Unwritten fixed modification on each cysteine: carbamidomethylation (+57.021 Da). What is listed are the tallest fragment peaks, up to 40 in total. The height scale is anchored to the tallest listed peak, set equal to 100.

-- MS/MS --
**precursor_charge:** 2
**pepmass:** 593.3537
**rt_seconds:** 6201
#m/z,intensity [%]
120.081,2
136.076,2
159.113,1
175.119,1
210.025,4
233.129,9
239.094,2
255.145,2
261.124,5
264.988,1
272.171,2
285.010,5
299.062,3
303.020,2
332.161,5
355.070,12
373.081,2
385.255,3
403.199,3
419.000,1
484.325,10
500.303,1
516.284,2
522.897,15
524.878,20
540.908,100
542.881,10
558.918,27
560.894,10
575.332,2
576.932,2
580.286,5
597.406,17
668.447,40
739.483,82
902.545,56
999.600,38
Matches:
#1 VSPYAALVLPR [high]
Modified residues: none
Formula: C56H92N14O14
Precursor error: +0.9 ppm
Intensity explained: 56%
Backbone bonds with an ion: 9 of 10
Explained peaks: 739.48 (y7), 902.55 (y8), 668.45 (y6), 999.60 (y9), 597.41 (y5), 484.33 (y4), 233.13 (int(PY-CO)), 332.16 (int(PYA)), 261.12 (int(PY)), 403.20 (int(PYAA)), 385.26 (y3), 255.15 (y2-NH3), 272.17 (y2), 516.28 (int(PYAAL)), 136.08 (Imm-Y), 175.12 (y1), 159.11 (a2), 500.30 (y9²⁺)

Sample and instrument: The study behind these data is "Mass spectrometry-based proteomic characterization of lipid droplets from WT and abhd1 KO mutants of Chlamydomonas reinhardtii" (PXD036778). Species of origin: Chlamydomonas reinhardtii. Lipid droplets were isolated from nitrogen-starved Chlamydomonas reinhardtii wild type and two abhd1 insertional knockout mutants. Label-free proteomics compares the LD protein composition between the mutants and wild type, with three replicates each. The sample: material: isolated lipid droplets; treatment: nitrogen starvation; genotype: abhd1-2 knockout. The protease used was trypsin. Tandem mass spectra were obtained on Q Exactive HF.